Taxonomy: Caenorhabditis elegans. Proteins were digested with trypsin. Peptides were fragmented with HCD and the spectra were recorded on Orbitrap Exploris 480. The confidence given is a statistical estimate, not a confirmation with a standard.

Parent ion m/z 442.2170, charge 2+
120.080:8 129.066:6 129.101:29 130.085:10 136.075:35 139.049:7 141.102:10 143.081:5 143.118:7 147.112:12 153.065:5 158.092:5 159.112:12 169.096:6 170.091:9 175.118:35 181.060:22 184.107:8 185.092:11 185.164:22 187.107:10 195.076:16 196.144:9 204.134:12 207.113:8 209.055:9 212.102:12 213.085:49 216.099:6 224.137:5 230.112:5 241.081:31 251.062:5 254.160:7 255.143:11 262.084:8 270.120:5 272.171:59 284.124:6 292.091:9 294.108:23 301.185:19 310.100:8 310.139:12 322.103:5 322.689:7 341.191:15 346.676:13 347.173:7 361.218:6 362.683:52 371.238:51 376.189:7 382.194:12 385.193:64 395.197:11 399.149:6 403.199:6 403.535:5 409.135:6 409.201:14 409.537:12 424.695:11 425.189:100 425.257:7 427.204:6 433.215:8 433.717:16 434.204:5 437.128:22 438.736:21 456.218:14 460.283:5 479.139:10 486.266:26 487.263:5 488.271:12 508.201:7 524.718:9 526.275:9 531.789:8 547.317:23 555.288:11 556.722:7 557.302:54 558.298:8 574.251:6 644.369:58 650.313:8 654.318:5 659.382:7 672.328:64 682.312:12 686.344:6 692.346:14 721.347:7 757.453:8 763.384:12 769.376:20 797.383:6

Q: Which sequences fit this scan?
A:
- NPDADVPR - confident, 99%

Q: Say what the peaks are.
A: {"158.092": "y1-NH3", "175.118": "y1", "184.107": "a2", "195.076": "b2-NH3", "212.102": "b2", "254.160": "y2-H2O", "255.143": "y2-NH3", "272.171": "y2", "284.124": "int PDA", "310.100": "b3-NH3", "371.238": "y3", "376.189": "y7-H2O²⁺", "385.193": "y7²⁺", "399.149": "int PDAD", "486.266": "y4", "557.302": "y5", "654.318": "y6-H2O", "672.328": "y6", "769.376": "y7"}

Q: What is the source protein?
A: Condensin-2 complex subunit hcp-6 (hcp-6, Q95Y84), residues 1432 to 1439.

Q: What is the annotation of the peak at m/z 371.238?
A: m/z 371.238 is labelled y3, which refers to the last 3 residues (VPR), charge 1+.